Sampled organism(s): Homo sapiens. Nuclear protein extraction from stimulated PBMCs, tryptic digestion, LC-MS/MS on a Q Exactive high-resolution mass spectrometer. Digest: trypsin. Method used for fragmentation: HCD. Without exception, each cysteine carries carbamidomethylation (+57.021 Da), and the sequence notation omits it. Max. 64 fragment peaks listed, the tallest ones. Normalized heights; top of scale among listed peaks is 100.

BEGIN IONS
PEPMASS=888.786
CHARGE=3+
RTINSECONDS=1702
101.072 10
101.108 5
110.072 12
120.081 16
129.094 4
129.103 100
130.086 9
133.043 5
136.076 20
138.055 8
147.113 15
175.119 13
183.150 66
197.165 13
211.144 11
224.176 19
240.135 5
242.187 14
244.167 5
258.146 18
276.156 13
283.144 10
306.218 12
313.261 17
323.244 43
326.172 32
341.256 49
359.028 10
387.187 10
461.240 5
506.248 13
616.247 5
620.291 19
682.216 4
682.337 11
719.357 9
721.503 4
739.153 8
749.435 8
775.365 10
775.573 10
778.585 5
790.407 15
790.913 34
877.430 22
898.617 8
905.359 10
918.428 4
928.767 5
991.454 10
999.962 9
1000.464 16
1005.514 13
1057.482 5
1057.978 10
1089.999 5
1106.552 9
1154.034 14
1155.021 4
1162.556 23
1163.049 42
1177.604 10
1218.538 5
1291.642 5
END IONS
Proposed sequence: KLVPLDYGEDDKNATKGTVNTEEK
Assignment confidence: secure
Modified residues: none | Share of listed intensity explained: 65% | Backbone bonds with an ion: 15 of 23 | Protein's organism: Homo sapiens | Precursor neutral mass: 2663.336 Da | Residues the ladder does not order: K1-L2, P4-L5, G8-K12, G17-T18, T21-E22
Assigned peaks:
* 101.108 = a(1)
* 129.103 = y(1)-18
* 130.086 = y(1)-17
* 136.076 = immonium Y
* 147.113 = y(1)
* 211.144 = b(4)-17^2
* 224.176 = b(2)-18
* 242.187 = b(2)
* 258.146 = y(2)-18
* 276.156 = y(2)
* 313.261 = a(3)
* 323.244 = b(3)-18
* 326.172 = internal PLD
* 341.256 = b(3)
* 387.187 = y(3)-18
* 506.248 = y(4)
* 620.291 = y(5)
* 719.357 = y(6)
* 775.365 = y(21)^3
* 877.430 = y(8)
* 918.428 = y(17)^2
* 991.454 = y(18)-17^2
* 999.962 = y(18)^2
* 1000.464 = y(18)^2 isotope
* 1005.514 = y(9)
* 1057.482 = y(19)^2
* 1057.978 = y(19)^2 isotope
* 1106.552 = y(10)
* 1154.034 = y(21)-17^2
* 1162.556 = y(21)^2
* 1163.049 = y(21)^2 isotope
* 1177.604 = y(11)
* 1291.642 = y(12)